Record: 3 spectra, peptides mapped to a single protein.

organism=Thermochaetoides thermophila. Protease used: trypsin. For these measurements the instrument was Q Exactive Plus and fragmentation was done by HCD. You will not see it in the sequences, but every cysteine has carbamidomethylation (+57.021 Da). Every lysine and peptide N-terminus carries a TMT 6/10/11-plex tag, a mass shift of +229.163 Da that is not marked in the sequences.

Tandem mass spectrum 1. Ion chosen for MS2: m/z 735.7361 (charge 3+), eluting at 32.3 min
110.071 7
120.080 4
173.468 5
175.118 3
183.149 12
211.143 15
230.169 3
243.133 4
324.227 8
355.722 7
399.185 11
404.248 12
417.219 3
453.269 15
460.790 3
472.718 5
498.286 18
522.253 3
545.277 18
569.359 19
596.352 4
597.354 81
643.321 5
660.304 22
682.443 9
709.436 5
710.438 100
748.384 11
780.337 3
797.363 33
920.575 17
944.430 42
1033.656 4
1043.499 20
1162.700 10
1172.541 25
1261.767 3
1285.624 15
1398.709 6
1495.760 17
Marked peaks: imm. H (110.07); imm. F (120.08); y1 (175.12); IP-28 internal (183.15); IP internal (211.14); tag ion (230.17); LE internal (243.13); IPL internal (324.23); y6^2 (399.19); y3 (417.22); PLLE internal (453.27); y7^2 (472.72); b4 (498.29); y8^2 (522.25); y4 (545.28); a5 (569.36); b5 (597.35); y10^2 (643.32); y5 (660.30); a6 (682.44); b6 (710.44); y12^2 (748.38); y6-17 (780.34); y6 (797.36); b8 (920.58); y7 (944.43); b9 (1033.66); y8 (1043.50); b10 (1162.70); y9 (1172.54); b11 (1261.77); y10 (1285.62); y11 (1398.71); y12 (1495.76)
Best match: GGPGVIPLLEVFHDQNQR
Conf.: 99%

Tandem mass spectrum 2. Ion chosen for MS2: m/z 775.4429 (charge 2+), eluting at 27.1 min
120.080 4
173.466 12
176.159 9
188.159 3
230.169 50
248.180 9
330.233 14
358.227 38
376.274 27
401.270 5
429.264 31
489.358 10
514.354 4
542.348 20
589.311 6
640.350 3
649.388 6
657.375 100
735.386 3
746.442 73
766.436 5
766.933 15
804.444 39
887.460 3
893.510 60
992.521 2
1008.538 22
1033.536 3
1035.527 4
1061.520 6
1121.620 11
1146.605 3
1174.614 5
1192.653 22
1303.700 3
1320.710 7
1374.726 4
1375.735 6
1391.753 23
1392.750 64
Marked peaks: imm. F (120.08); tag ion (230.17); a1 (330.23); b1 (358.23); y1 (376.27); a2 (401.27); b2 (429.26); y2 (489.36); a3 (514.35); b3 (542.35); b4-17 (640.35); y3 (649.39); b4 (657.38); y4 (746.44); p-18^2 (766.44); p-17^2 (766.93); b5 (804.44); y5 (893.51); y6 (1008.54); a7 (1033.54); b7 (1061.52); y7 (1121.62); b8 (1174.61); y8 (1192.65)
Best match: QALDFPCLK
Conf.: 99%

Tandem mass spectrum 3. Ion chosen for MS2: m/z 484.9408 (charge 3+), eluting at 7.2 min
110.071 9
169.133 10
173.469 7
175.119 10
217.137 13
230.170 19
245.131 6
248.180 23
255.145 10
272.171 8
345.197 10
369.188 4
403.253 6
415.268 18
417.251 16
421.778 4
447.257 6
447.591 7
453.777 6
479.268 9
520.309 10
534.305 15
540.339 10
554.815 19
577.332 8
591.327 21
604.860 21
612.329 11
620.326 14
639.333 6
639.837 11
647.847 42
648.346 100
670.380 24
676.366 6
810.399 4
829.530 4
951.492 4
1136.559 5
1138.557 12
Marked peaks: imm. H (110.07); y1 (175.12); tag ion (230.17); y2-17 (255.15); y2 (272.17); b1 (345.20); y3-17 (369.19); b3^2 (417.25); p-17^3 (479.27); b5^2 (534.31); y7^2 (554.82); b6^2 (591.33); y5 (620.33)
Best match: DMKPHNPR
Conf.: 99%

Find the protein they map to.
cyclin-dependent kinase (CTHT_0036610, G0S7K2, Chaetomium thermophilum).

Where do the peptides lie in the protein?
DMKPHNPR (115-122), GGPGVIPLLEVFHDQNQR (133-150), QALDFPCLK (375-383).

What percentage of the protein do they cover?
9% of the protein: 35 of 390 residues.